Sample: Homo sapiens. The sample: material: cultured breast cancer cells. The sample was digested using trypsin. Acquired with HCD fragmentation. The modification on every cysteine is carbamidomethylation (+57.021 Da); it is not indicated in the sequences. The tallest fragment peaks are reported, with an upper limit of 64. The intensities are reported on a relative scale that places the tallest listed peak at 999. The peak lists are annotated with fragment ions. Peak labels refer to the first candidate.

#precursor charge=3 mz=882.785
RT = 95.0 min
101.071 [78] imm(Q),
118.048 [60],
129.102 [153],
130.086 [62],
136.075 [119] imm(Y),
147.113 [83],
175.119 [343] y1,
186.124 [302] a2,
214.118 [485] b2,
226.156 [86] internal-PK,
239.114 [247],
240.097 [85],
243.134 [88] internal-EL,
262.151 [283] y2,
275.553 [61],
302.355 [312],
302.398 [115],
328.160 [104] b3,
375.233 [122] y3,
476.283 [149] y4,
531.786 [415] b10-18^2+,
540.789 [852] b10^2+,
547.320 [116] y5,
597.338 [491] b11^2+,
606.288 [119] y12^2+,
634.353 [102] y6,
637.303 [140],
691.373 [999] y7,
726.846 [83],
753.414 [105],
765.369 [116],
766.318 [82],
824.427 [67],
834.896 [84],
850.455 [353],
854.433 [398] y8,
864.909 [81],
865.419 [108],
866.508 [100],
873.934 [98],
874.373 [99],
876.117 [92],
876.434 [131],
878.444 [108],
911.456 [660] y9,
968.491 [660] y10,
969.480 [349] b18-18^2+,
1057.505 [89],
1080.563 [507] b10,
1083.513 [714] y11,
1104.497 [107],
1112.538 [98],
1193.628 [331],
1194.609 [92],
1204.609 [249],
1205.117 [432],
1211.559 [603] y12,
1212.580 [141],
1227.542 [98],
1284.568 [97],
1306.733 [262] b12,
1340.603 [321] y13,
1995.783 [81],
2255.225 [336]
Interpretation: NVNPKSPITELLEQN(deam)GGYGSATLSR, probability 0.99
Modifications: deamidation on N15 | Molecular formula: C113H184N32O41 | Monoisotopic mass: 2645.3297 Da | Intensity explained: 65% | Backbone bonds with an ion: 17 of 24 | From protein: Cyclin-G-associated kinase (GAK, O14976) | Taxon: Homo sapiens | Precursor neutral mass: 2645.333 Da | Order taken from the database: N1-V2, P4-E10